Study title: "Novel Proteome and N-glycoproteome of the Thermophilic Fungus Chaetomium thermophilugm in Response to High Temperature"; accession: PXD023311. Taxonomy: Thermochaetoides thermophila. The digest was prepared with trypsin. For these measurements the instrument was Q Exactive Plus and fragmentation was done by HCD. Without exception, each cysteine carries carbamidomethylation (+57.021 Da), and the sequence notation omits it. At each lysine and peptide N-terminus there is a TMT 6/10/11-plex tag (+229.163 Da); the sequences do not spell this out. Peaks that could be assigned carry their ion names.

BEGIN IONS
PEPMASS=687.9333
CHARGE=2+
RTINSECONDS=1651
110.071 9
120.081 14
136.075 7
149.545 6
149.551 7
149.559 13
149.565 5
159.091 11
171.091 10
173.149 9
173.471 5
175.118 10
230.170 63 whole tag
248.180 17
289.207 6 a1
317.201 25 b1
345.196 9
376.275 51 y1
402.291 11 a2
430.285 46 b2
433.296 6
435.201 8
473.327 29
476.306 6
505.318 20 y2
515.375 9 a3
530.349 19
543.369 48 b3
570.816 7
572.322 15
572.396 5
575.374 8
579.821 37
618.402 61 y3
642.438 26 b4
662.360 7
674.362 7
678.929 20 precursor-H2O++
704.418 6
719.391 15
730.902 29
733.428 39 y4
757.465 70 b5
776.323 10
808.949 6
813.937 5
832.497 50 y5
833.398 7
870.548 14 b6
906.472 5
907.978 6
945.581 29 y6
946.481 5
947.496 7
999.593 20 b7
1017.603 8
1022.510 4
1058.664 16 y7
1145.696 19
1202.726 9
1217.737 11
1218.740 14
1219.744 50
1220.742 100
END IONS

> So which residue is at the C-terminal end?
Lysine, symbol K.

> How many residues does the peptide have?
Length: 8 residues.

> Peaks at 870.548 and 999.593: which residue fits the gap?
The gap is 129.045, which matches glutamate (E), residue mass 129.043.

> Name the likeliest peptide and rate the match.
SLIVDLEK, near certain, 99%

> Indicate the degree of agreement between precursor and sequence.
The computed m/z is 687.9341; the error is therefore -1.1 ppm.

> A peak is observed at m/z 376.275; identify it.
Peak m/z 376.275 -> y1: the last residue (K), charge 1+.

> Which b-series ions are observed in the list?
b1, b2, b3, b4, b5, b6 and b7.